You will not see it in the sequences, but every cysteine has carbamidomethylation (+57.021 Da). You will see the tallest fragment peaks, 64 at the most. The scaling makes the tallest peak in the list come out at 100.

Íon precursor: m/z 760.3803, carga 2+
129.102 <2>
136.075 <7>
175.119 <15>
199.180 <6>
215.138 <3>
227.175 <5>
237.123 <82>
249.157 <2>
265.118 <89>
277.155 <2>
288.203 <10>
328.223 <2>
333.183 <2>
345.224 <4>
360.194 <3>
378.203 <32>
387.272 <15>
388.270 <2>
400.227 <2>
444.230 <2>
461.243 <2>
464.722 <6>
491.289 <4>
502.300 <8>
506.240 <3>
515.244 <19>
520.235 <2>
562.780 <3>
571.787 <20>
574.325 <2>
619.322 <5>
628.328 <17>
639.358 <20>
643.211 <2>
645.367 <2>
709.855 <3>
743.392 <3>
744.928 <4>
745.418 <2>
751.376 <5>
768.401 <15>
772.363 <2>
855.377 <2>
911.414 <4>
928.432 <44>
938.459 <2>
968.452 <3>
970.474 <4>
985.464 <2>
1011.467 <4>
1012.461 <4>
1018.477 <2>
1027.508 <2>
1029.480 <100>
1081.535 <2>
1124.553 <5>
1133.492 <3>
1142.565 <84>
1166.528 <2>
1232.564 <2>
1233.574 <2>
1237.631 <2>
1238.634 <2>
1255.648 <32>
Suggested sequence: TYILTCEHDVLR
Match probability: 99%
Other candidates: -
Mods: only the fixed ones; Monoisotopic mass: 1518.7501 Da; Matched intensity: 93%; Bond coverage: 11 of 11; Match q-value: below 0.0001; From protein: Neutral cholesterol ester hydrolase 1 (NCEH1, Q6PIU2); Protein positions: 340-351; Precursor neutral mass: 1518.746 Da
Ions assigned: 175.119 is y1, 288.203 is y2, 387.272 is y3, 502.300 is y4, 639.358 is y5, 768.401 is y6, 928.432 is y7, 464.722 is y7^2, 1029.480 is y8, 515.244 is y8^2, 1142.565 is y9, 571.787 is y9^2, 1255.648 is y10, 628.328 is y10^2, 709.855 is y11^2, 265.118 is b2, 378.203 is b3, 491.289 is b4, 1018.477 is b8, 1133.492 is b9, 1232.564 is b10, 911.414 is y7-17, 1011.467 is y8-18, 1012.461 is y8-17, 506.240 is y8-18^2, 1124.553 is y9-18, 562.780 is y9-18^2, 1237.631 is y10-18, 619.322 is y10-18^2, 360.194 is b3-18, 574.325 is b5-18, 237.123 is a2, 751.376 is p-18^2, 199.180 is int. IL-28, 215.138 is int. LT, 227.175 is int. IL, 277.155 is int. YI, 328.223 is int. ILT, 136.075 is Imm-Y, 1233.574 is b10+i, 1238.634 is y10-18+i

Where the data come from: The biological source of the sample is Homo sapiens. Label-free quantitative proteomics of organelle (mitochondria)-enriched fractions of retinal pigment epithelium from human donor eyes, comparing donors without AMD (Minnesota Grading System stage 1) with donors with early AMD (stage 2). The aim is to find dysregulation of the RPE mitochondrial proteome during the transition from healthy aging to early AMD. Sample conditions: material: retinal pigment epithelium, organelle-enriched fraction; clinical group: early AMD (Minnesota Grading System stage 2). For digestion, trypsin was used. The experiment used Orbitrap Fusion Lumos as its mass spectrometer.